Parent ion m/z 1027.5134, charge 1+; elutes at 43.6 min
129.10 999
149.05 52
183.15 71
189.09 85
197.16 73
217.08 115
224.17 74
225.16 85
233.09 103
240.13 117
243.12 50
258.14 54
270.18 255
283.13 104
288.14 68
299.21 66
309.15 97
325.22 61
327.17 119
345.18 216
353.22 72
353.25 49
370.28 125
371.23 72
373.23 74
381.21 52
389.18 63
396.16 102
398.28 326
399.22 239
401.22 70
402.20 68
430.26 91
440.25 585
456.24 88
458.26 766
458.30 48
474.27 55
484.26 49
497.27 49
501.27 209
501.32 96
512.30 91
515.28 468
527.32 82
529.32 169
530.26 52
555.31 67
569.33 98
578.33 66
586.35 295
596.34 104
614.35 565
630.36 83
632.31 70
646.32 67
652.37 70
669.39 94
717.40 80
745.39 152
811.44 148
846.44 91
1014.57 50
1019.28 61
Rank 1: SEKLGVMTY
How sure: 0.99
Molecular formula: C45H74N10O15S
Calculated mass: 1026.5056 Da
Organism: Homo sapiens
Precursor neutral mass: 1026.506 Da
Peak identities: 458.26 b4; 440.25 b4-H2O; 614.35 b6; 515.28 b5; 398.28 int. KLGV; 586.35 a6; 270.18 int. LGV; 345.18 b3; 745.39 b7; 811.44 y7; 217.08 b2; 596.34 b6-H2O; 283.13 y2; 396.16 y3-H2O; 430.26 a4; 846.44 b8; 189.09 a2; 717.40 a7; 353.22 int. EKL-H2O; 371.23 int. EKL; 401.22 int. LGVM; 288.14 int. GVM; 299.21 int. KLG; 389.18 int. GVMT; 497.27 b5-H2O

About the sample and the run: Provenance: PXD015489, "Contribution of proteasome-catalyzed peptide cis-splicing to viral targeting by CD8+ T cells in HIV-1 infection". Sampled organism(s): Homo sapiens. Recorded for this sample: strain: C8166; material: T cell line cells; treatment: HIV-1 IIIB infection; extract: HLA class I-bound peptides (W6/32 immunoprecipitation). Sample preparation did not include digestion with a protease. Data acquired on Orbitrap Fusion Lumos.